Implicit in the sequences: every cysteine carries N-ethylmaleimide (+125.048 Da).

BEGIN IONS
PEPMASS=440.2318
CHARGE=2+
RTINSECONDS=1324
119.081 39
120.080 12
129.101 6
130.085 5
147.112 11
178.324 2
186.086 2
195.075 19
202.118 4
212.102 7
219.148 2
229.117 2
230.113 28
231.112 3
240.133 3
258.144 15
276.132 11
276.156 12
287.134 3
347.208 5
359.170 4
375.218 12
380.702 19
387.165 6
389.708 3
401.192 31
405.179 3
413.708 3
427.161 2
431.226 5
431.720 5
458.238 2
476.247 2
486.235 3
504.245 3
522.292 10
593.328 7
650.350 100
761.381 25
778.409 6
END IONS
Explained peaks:
147.112: y1+
276.156: y2+
375.218: y3+
522.292: y4+
593.328: y5+
650.350: y6+
778.409: y7+
389.708: y7++
230.113: b2+
287.134: b3+
129.101: y1-H2O+
130.085: y1-NH3+
258.144: y2-H2O+
761.381: y7-NH3+
380.702: y7-H2O++
212.102: b2-H2O+
202.118: a2+
431.226: p-H2O++
431.720: p-NH3++
186.086: internal-QG
229.117: internal-VE
276.132: internal-GAF
120.080: immonium F
Plausible peptides:
1) TQGAFVEK 99%
Error: -0.8 ppm
Explained intensity: 70%
Bonds covered: 7 of 7
Residues the ladder does not order: none

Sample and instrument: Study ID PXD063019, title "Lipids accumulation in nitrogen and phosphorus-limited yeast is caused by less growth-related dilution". Species in the dataset: Yarrowia lipolytica and Rhodotorula toruloides. Sample details: strain: IFO0880; material: cells; method: label-free data-dependent acquisition, Orbitrap Fusion Lumos. Digest: trypsin. Tandem mass spectra were obtained by HCD.